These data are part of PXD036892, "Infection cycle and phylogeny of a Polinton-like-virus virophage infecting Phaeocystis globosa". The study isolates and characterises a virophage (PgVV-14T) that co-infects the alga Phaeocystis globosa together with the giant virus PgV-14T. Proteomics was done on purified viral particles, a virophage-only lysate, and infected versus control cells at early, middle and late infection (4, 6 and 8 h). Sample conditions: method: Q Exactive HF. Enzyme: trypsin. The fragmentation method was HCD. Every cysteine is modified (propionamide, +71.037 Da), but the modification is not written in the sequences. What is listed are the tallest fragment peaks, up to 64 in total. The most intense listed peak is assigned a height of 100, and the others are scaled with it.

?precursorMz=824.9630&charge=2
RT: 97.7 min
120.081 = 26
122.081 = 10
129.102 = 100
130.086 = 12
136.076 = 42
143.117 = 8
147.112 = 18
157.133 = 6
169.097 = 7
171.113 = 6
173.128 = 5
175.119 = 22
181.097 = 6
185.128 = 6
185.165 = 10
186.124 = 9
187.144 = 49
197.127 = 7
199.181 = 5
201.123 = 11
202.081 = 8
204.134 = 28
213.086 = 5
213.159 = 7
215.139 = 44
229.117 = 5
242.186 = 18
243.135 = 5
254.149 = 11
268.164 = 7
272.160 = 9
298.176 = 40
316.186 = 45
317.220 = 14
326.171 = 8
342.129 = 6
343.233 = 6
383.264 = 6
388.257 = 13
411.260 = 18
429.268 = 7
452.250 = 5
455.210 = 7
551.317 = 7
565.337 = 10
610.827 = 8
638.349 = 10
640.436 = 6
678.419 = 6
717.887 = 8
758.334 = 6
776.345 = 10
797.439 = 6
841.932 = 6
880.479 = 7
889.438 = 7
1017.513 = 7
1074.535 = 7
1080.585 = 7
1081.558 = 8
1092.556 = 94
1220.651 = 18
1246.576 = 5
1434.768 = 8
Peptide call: TITLKPDELSYALGK (prob. 99%)
Molecular formula: C75H125N17O24; Monoisotopic mass: 1647.9083 Da; Intensity explained: 76%; Backbone bonds with an ion: 11 of 14; Order not shown by the fragments: T1-I2, P6-D7, E8-L9
Ion assignments:
- y1, 147.112
- y2, 204.134
- y3, 317.220
- y4, 388.257
- y5, 551.317
- y6, 638.349
- y8, 880.479
- y10, 1092.556
- y11, 1220.651
- y11 2+, 610.827
- y13, 1434.768
- y13 2+, 717.887
- b2, 215.139
- b3, 316.186
- b4, 429.268
- y1-H2O, 129.102
- y1-NH3, 130.086
- y2-H2O, 186.124
- y10-H2O, 1074.535
- b2-H2O, 197.127
- b3-H2O, 298.176
- b4-H2O, 411.260
- b10-H2O, 1080.585
- a2, 187.144
- internal-LG-CO, 143.117
- internal-AL-CO, 157.133
- internal-LG, 171.113
- internal-LS-CO, 173.128
- internal-AL, 185.128
- internal-LS, 201.123
- internal-PD, 213.086
- internal-LK, 242.186
- internal-EL, 243.135
- internal-PDE, 342.129
- internal-TLK, 343.233
- internal-PDEL, 455.210
- immonium Y, 136.076